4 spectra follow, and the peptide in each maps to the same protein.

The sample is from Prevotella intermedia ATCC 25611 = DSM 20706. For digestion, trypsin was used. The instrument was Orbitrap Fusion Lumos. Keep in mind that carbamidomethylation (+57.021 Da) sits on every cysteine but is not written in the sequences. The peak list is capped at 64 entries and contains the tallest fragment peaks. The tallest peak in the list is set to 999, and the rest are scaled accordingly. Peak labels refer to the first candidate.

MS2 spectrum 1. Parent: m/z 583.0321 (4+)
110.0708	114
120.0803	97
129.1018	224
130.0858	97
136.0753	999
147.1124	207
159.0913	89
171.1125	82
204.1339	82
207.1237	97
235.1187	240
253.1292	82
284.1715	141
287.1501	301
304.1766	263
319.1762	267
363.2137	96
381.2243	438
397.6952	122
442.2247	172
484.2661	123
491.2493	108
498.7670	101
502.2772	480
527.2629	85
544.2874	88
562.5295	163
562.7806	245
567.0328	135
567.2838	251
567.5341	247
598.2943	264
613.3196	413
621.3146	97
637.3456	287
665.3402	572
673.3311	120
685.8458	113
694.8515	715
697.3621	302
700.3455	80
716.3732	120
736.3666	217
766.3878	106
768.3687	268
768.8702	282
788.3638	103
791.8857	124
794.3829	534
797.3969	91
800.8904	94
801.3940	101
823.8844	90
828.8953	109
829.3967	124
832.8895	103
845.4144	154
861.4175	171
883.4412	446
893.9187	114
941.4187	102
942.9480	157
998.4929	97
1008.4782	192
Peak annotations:
147.1124	y1
284.1715	y2
381.2243	y3
544.2874	y4
673.3311	y5
788.3638	y6
998.4929	y8
613.3196	y10++
694.8515	y11++
768.3687	y12++
832.8895	y13++
304.1766	b2
502.2772	b4
665.3402	b5
794.3829	b6
397.6952	b6++
941.4187	b7
828.8953	b13++
129.1018	y1-H2O
130.0858	y1-NH3
363.2137	y3-H2O
527.2629	y4-NH3
685.8458	y11-H2O++
736.3666	y12-CH4SO++
800.8904	y13-CH4SO++
823.8844	y13-H2O++
287.1501	b2-NH3
484.2661	b4-H2O
637.3456	a5
766.3878	a6
567.0328	precursor-CH4SO++++
207.1237	int. PH-CO
235.1187	int. PH
110.0708	imm(H)
120.0803	imm(F)
136.0753	imm(Y)
567.2838	precursor-CH4SO++++ iso1
567.5341	precursor-CH4SO++++ iso2
768.8702	y12++ iso1
801.3940	y13-CH4SO++ iso1
829.3967	b13++ iso1
Rank 1: FRPTYEM(ox)YARPIDEYPHK 99%

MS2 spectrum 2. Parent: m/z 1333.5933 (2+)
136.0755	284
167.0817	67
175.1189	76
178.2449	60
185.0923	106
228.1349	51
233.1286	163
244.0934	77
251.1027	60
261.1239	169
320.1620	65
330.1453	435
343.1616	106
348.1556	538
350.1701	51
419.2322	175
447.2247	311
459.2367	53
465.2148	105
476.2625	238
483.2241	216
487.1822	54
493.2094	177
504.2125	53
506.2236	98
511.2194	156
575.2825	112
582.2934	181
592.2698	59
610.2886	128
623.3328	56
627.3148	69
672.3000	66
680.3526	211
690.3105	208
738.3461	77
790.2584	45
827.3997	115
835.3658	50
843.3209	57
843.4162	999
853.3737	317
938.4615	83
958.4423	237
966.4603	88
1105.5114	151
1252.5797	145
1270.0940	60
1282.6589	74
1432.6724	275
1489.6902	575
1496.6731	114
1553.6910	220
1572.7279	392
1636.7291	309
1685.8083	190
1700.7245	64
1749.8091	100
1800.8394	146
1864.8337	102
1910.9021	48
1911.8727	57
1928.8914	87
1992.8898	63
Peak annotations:
175.1189	y1
476.2625	y4
623.3328	y5
680.3526	y6
843.4162	y7
958.4423	y8
1105.5114	y9
1252.5797	y10
1496.6731	y12
1553.6910	y13
1700.7245	y14
261.1239	b2
348.1556	b3
511.2194	b4
610.2886	b5
738.3461	b6
853.3737	b7
966.4603	b8
459.2367	y4-NH3
1432.6724	y12-CH4SO
1489.6902	y13-CH4SO
1636.7291	y14-CH4SO
1749.8091	y15-CH4SO
1864.8337	y16-CH4SO
1992.8898	y17-CH4SO
330.1453	b3-H2O
493.2094	b4-H2O
835.3658	b7-H2O
233.1286	a2
320.1620	a3
483.2241	a4
582.2934	a5
938.4615	a8
167.0817	int. PS-H2O
185.0923	int. PS
228.1349	int. VQ
244.0934	int. QD
251.1027	int. SY
343.1616	int. VQD
350.1701	int. SYV
447.2247	int. PSYV
504.2125	int. QDIM(ox)
506.2236	int. YVQD
575.2825	int. PSYVQ
690.3105	int. PSYVQD
136.0755	imm(Y)
Rank 1: YPSYVQDIM(ox)GPM(ox)FFDYGFGPFR 99%

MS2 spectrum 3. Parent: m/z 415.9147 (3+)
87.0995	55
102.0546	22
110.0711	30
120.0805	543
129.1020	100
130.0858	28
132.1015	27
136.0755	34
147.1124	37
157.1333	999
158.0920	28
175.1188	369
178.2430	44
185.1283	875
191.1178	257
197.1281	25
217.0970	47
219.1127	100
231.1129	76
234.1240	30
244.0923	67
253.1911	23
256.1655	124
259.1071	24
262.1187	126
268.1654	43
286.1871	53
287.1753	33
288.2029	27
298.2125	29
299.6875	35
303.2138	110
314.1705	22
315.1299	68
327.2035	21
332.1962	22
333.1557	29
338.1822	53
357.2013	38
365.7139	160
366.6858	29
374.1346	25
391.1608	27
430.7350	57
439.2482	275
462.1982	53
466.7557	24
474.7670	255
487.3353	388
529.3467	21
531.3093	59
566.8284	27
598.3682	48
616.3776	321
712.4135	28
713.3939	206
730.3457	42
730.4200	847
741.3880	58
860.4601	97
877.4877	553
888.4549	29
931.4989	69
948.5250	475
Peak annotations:
175.1188	y1
303.2138	y2
487.3353	y4
616.3776	y5
730.4200	y6
365.7139	y6++
877.4877	y7
439.2482	y7++
948.5250	y8
474.7670	y8++
531.3093	y9++
566.8284	y10++
185.1283	b2
298.2125	b3
158.0920	y1-NH3
286.1871	y2-NH3
598.3682	y5-H2O
299.6875	y5-H2O++
712.4135	y6-H2O
713.3939	y6-NH3
357.2013	y6-NH3++
860.4601	y7-NH3
430.7350	y7-NH3++
931.4989	y8-NH3
741.3880	b7-H2O
157.1333	a2
191.1178	int. AF-CO
219.1127	int. AF
234.1240	int. FN-CO
244.0923	int. NE
256.1655	int. ALA
262.1187	int. FN
314.1705	int. EAI
315.1299	int. NEA
332.1962	int. LAF
333.1557	int. AFN
391.1608	int. FNE
462.1982	int. AFNE
102.0546	imm(E)
120.0805	imm(F)
Rank 1: IALAFNEAIKR 99%

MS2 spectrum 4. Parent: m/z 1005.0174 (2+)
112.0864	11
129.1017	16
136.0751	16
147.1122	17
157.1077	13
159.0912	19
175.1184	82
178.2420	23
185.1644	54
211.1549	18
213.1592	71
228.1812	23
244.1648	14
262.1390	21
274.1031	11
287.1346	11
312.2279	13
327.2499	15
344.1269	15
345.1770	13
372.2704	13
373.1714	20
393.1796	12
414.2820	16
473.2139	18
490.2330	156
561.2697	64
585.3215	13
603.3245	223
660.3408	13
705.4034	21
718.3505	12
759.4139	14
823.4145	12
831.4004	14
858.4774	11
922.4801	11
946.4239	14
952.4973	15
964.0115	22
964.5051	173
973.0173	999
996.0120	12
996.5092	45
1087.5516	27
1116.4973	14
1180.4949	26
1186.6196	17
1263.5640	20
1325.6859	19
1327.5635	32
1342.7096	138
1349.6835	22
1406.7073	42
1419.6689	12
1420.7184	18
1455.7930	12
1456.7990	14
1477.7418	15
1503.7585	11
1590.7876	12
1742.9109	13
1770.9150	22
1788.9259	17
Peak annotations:
175.1184	y1
603.3245	y4
718.3505	y5
1087.5516	y9
1186.6196	y10
1349.6835	y11
1420.7184	y12
823.4145	b7
922.4801	b8
1406.7073	b13
157.1077	y1-H2O
287.1346	y2-NH3
473.2139	y3-NH3
1503.7585	y13-CH4SO
1590.7876	y14-CH4SO
1788.9259	y16-CH4SO
759.4139	b7-CH4SO
858.4774	b8-CH4SO
1342.7096	b13-CH4SO
1455.7930	b14-CH4SO
1770.9150	b16-CH4SO
228.1812	a2
327.2499	a3
973.0173	precursor-CH4SO++
996.0120	precursor-H2O++
996.5092	precursor-NH3++
112.0864	imm(R-NH3)
136.0751	imm(Y)
159.0912	imm(W)
1456.7990	b14-CH4SO iso1
Rank 1: RVVSM(ox)AYVGNVVDLWER 99%
Probably co-isolated: IVVTDGVFSM(ox)DGNVAPMDK [z=2] - y1 147.1122, b2 213.1592, y2 262.1390, b3 312.2279, y3 393.1796, y4 490.2330, y5 561.2697, b6 585.3215, y6 660.3408, y8 831.4004, y9 946.4239, y11 1180.4949, y12 1327.5635

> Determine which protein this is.
Urocanate hydratase (hutU, A0A2A6EE48).

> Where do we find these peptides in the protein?
FRPTYEMYARPIDEYPHK (81-98), RVVSMAYVGNVVDLWER (307-323), YPSYVQDIMGPMFFDYGFGPFR (421-442), IALAFNEAIKR (513-523).

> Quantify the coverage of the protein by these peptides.
10% of the protein: 68 of 665 residues.